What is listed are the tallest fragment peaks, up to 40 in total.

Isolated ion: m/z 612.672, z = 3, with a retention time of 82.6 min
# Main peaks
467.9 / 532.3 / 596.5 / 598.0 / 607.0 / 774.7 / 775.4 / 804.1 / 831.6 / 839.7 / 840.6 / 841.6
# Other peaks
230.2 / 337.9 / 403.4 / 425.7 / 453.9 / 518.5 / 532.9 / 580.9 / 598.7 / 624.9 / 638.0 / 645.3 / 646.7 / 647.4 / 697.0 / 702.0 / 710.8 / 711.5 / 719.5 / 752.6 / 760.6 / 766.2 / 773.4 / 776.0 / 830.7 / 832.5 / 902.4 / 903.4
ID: (+229.16)-SK(+229.16)MEEQTQQIR
ID confidence: 0.99
PTMs: a TMT 6/10/11-plex tag on the N-terminus and a TMT 6/10/11-plex tag on K2
Formula: C71[13C]8H136N20[15N]2O25S
Calculated monoisotopic mass: 1834.9977 Da
Intensity explained: 35%
Bond coverage: 9 of 10
Precursor neutral mass: 1834.994 Da
Order taken from the database: T7-Q8
What each peak is: 645.3: y5 | 773.4: y6 | 902.4: y7 | 760.6: y10 2+ | 337.9: b2 2+ | 403.4: b3 2+ | 467.9: b4 2+ | 532.3: b5 2+ | 596.5: b6 2+ | 710.8: b8 2+ | 774.7: b9 2+ | 831.6: b10 2+ | 607.0: p-H2O 3+ | 903.4: y7 isotope

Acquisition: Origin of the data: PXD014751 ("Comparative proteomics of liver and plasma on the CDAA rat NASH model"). The origin of the sample is Rattus norvegicus. Sample conditions: strain: Han Wistar (RjHan:WI); time: 12 weeks on diet; diet: CDAA and CSAA animals mixed in one TMT plex. Enzyme used for proteolysis: trypsin. Instrument = Orbitrap Fusion Lumos; fragmentation = CID. MS2 resolution: low (0.5 m/z tolerance).